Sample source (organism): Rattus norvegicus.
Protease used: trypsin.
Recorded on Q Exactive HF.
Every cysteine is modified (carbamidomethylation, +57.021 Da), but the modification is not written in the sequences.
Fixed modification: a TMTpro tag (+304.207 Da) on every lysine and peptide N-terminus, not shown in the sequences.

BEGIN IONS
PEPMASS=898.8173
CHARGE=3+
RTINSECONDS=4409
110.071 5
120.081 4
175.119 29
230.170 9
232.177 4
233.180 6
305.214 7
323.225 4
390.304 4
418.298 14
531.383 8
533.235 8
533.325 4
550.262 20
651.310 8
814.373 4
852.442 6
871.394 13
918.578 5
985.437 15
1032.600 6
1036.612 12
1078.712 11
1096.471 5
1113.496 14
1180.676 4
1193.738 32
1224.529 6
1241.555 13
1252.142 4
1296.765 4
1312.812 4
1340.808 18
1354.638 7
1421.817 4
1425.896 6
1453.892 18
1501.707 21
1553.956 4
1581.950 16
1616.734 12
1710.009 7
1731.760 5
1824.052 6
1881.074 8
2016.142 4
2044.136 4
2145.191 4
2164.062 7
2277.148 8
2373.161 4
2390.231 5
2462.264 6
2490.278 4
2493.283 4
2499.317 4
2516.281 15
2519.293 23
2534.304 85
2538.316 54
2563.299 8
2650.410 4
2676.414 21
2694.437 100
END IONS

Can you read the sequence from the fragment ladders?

For precursor m/z 898.8173 and charge 3+: neutral mass 2693.430 Da.

The y ions, taken from the C-terminus, build up from water plus a proton (19.018):
y1 175.119: +156.101 = R
y? 550.262: +375.143 = a gap of unknown composition
y? 651.310: +101.048 = T
y? 814.373: +163.063 = Y
y? 871.394: +57.021 = G
y? 985.437: +114.043 = N
y? 1113.496: +128.059 = Q
y? 1241.555: +128.059 = Q
y? 1354.638: +113.083 = L/I
y? 1501.707: +147.069 = F
y? 1616.734: +115.027 = D
y? 1731.760: +115.026 = D
y? 2164.062: +432.302 = K(+304.21)
y? 2277.148: +113.086 = L/I
The whole peptide (MH+) lies 417.29 above the last y ion, matching L/I with the terminal +304.21

b series, read from the N-terminus, starting from a proton (1.007):
b1 418.298: +417.291 = L/I with the terminal +304.21
b2 531.383: +113.085 = L/I
b4 1078.712: +547.329 = maybe D + K(+304.21); order not shown
b5 1193.738: +115.026 = D
b6 1340.808: +147.070 = F
b7 1453.892: +113.084 = L/I
b8 1581.950: +128.058 = Q
b9 1710.009: +128.059 = Q
b10 1824.052: +114.043 = N
b11 1881.074: +57.022 = G
b12 2044.136: +163.062 = Y
b13 2145.191: +101.055 = T

So far the sequence reads LLKDDFLQQNGYT<gap 375.143>R, with masses in place of the unread parts. Each L may be isoleucine.

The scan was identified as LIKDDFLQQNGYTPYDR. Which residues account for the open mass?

375.143 Da is PYD, whose residues add up to 375.143.
The whole peptide comes to 2693.431 Da, against 2693.430 measured.

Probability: 0.99
Ion assignments:
| m/z | ion |
|---|---|
| 175.119 | y1+ |
| 550.262 | y4+ |
| 651.310 | y5+ |
| 814.373 | y6+ |
| 871.394 | y7+ |
| 985.437 | y8+ |
| 1113.496 | y9+ |
| 1241.555 | y10+ |
| 1354.638 | y11+ |
| 1501.707 | y12+ |
| 1616.734 | y13+ |
| 1731.760 | y14+ |
| 2164.062 | y15+ |
| 2277.148 | y16+ |
| 418.298 | b1+ |
| 531.383 | b2+ |
| 1078.712 | b4+ |
| 1193.738 | b5+ |
| 1340.808 | b6+ |
| 1453.892 | b7+ |
| 1581.950 | b8+ |
| 1710.009 | b9+ |
| 1824.052 | b10+ |
| 1881.074 | b11+ |
| 2044.136 | b12+ |
| 2145.191 | b13+ |
| 533.235 | y4-NH3+ |
| 1096.471 | y9-NH3+ |
| 1224.529 | y10-NH3+ |
| 390.304 | a1+ |
| 1312.812 | a6+ |
| 1425.896 | a7+ |
| 1553.956 | a8+ |
| 2016.142 | a12+ |
| 2694.437 | precursor+ |
| 120.081 | immonium F |
| 305.214 | cleaved tag |